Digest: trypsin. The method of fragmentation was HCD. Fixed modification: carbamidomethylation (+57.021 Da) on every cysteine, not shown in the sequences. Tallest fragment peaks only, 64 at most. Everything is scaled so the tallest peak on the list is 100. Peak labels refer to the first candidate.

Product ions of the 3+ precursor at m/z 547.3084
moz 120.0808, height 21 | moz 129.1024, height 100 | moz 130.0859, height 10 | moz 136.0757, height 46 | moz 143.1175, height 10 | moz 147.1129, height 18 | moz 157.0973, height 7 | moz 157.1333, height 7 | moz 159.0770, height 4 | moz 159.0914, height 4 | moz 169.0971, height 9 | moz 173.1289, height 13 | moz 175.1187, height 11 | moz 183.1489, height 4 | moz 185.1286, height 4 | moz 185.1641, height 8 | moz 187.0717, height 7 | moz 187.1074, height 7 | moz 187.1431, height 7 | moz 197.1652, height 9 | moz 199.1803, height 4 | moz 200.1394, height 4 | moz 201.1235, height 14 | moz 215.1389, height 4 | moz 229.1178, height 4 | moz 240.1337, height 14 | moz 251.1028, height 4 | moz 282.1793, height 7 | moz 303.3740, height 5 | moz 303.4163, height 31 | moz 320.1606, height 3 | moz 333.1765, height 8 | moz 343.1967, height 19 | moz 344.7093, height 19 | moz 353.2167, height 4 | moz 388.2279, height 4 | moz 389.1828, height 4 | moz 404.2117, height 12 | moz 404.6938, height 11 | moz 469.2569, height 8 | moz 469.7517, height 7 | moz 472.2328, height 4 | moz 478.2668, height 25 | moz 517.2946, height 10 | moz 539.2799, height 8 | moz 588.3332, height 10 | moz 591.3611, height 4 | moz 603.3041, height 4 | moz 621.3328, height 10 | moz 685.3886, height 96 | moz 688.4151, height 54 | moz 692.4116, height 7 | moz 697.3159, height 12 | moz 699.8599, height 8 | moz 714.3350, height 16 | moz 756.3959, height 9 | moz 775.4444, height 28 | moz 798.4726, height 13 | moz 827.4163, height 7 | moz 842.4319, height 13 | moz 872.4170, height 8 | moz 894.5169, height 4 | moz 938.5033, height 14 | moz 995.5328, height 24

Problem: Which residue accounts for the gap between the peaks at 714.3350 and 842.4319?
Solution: The two peaks differ by 128.0969; this matches lysine (K), residue mass 128.0950.

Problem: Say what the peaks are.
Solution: 147.11 -> y(1); 333.18 -> y(3); 404.21 -> y(4); 517.29 -> y(5); 588.33 -> y(6); 685.39 -> y(7); 343.20 -> y(7)++; 798.47 -> y(8); 699.86 -> y(13)++; 756.40 -> y(14)++; 472.23 -> b(4); 714.34 -> b(6); 842.43 -> b(7); 478.27 -> b(8)++; 129.10 -> y(1)-H2O; 130.09 -> y(1)-NH3; 697.32 -> b(6)-NH3; 938.50 -> b(8)-NH3; 469.26 -> b(8)-H2O++; 469.75 -> b(8)-NH3++; 282.18 -> int IPA; 353.22 -> int PALA; 539.28 -> int PALAGE

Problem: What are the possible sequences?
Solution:
  KIDDNQKIPALAGEK | 99%

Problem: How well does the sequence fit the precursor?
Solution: The calculated m/z is 547.3053, so the error is +5.7 ppm.

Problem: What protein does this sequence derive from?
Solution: Zinc finger MYND domain-containing protein 10 (zmynd10, A0A2B4RSA5), residues 554 to 568.

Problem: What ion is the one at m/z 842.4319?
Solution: The m/z 842.4319 peak is b(7), meaning the first 7 residues (KIDDNQK), charge 1+.

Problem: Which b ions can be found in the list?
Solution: b4, b6, b7 and b8.